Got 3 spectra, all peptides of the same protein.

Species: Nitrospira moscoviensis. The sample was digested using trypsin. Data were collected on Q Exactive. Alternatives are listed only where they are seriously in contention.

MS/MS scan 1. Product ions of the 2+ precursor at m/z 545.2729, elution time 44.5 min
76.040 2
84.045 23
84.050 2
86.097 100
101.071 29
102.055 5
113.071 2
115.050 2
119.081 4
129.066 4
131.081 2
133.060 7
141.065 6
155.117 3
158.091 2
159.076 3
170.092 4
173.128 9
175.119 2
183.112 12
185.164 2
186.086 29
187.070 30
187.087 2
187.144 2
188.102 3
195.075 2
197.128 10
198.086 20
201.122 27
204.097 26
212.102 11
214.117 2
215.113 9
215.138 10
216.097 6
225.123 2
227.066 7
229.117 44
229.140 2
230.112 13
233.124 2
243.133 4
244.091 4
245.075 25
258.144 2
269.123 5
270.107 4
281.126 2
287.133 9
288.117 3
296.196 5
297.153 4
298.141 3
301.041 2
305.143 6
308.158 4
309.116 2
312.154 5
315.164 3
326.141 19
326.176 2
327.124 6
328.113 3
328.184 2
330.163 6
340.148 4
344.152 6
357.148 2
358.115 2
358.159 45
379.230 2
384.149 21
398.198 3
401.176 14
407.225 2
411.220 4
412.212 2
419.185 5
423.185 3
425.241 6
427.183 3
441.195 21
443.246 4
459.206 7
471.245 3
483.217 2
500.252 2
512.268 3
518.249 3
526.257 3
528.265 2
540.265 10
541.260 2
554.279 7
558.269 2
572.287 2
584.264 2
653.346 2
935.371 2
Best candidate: IDEITVGGTQG
Match probability: 0.99
Peak annotations:
mz,ion
76.040,y1
84.045,imm(E-H2O)
86.097,imm(L/I)
101.071,imm(Q)
102.055,imm(E)
115.050,internal-GG
131.081,internal-GT-CO
141.065,internal-GT-H2O
159.076,internal-GT
186.086,y2-H2O
187.070,y2-NH3
187.087,y2-H2O 13C
187.144,internal-IT-CO
197.128,internal-IT-H2O
198.086,internal-GGT-H2O
201.122,a2
204.097,y2
212.102,internal-TQ-H2O
214.117,internal-VGG
215.138,internal-IT
216.097,internal-GGT
225.123,internal-EI-H2O
227.066,internal-DE-H2O
229.117,b2
230.112,internal-TQ
243.133,internal-EI
245.075,internal-DE
258.144,internal-TVG
287.133,y3-H2O
288.117,y3-NH3
305.143,y3
315.164,internal-TVGG
330.163,a3
340.148,b3-H2O
344.152,y4-H2O
358.159,b3
401.176,y5-H2O
419.185,y5
443.246,a4
459.206,internal-DEIT
471.245,b4
500.252,y6-H2O
518.249,y6
554.279,b5-H2O
572.287,b5
653.346,b6-H2O

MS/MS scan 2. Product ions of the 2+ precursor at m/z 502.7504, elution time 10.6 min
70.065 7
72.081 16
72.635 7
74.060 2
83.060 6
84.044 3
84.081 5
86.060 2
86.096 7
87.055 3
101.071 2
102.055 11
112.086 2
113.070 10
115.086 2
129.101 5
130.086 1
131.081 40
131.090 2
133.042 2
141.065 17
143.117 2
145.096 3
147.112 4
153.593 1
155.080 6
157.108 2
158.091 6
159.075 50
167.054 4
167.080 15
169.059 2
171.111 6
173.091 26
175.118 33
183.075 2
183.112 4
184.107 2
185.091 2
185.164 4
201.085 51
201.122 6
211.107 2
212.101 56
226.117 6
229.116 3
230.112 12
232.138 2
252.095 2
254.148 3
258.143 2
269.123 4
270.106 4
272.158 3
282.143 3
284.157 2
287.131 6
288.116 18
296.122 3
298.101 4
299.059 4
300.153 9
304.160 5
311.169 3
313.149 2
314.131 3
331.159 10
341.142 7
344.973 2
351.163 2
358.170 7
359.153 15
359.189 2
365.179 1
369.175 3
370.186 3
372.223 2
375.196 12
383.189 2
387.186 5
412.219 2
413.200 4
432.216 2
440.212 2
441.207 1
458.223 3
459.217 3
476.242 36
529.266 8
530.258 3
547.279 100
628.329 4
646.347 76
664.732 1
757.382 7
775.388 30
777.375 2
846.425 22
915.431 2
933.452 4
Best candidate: ASAEVATAER
Match probability: 0.99
Peak annotations:
mz,ion
72.081,imm(V)
74.060,imm(T)
84.044,imm(E-H2O)
102.055,imm(E)
112.086,imm(R-NH3)
131.081,a2
141.065,b2-H2O
143.117,internal-VA-CO
145.096,internal-AT-CO
155.080,internal-AT-H2O
157.108,y1-H2O
158.091,y1-NH3
159.075,b2
171.111,internal-VA
173.091,internal-AT
175.118,y1
183.075,internal-AE-H2O
201.085,internal-AE
201.122,internal-EV-CO
211.107,internal-EV-H2O
212.101,b3-H2O
229.116,internal-EV
230.112,b3
254.148,internal-VAT-H2O
270.106,internal-SAE-H2O
272.158,internal-VAT
282.143,internal-AEV-H2O
287.131,y2-NH3
288.116,internal-SAE
300.153,internal-AEV
304.160,y2
331.159,a4
341.142,b4-H2O
358.170,y3-NH3
359.153,b4
375.196,y3
387.186,internal-SAEV
440.212,b5-H2O
458.223,b5
459.217,y4-NH3
476.242,y4
530.258,y5-NH3
547.279,y5
646.347,y6
757.382,y7-H2O
775.388,y7
846.425,y8
933.452,y9

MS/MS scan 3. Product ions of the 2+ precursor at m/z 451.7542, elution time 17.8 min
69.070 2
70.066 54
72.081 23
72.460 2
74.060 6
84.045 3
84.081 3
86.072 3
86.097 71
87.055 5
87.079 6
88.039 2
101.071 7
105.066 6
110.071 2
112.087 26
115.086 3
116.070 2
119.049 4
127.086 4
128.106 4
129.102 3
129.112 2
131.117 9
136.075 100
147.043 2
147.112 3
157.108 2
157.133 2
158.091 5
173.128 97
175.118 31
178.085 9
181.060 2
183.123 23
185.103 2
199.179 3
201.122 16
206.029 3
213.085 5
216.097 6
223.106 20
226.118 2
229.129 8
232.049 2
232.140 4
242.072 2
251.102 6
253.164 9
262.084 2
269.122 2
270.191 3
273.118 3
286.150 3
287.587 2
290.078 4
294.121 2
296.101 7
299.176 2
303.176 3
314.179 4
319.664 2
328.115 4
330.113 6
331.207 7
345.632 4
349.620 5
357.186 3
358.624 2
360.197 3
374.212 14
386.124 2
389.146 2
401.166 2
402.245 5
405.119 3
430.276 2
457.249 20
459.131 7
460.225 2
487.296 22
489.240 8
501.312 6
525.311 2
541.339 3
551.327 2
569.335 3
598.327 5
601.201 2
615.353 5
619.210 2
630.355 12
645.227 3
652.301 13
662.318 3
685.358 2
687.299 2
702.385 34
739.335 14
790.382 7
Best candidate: SISQGVGVR
Match probability: 0.99
Peak annotations:
mz,ion
72.081,imm(V)
84.045,imm(Q-NH3)
86.097,imm(L/I)
101.071,imm(Q)
112.087,imm(R-NH3)
129.112,imm(R)
157.108,y1-H2O
158.091,y1-NH3
173.128,a2
175.118,y1
201.122,b2
273.118,internal-SQG
314.179,y3-NH3
331.207,y3
430.276,y4
487.296,y5
598.327,y6-NH3
615.353,y6
685.358,y7-NH3
702.385,y7

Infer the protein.
Putative peptidase (tldD, A0A0K2GAC9).

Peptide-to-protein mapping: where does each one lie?
SISQGVGVR (75-83), ASAEVATAER (141-150), IDEITVGGTQG (484-494).

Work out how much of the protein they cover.
Of 494 residues, they cover 30 (6%).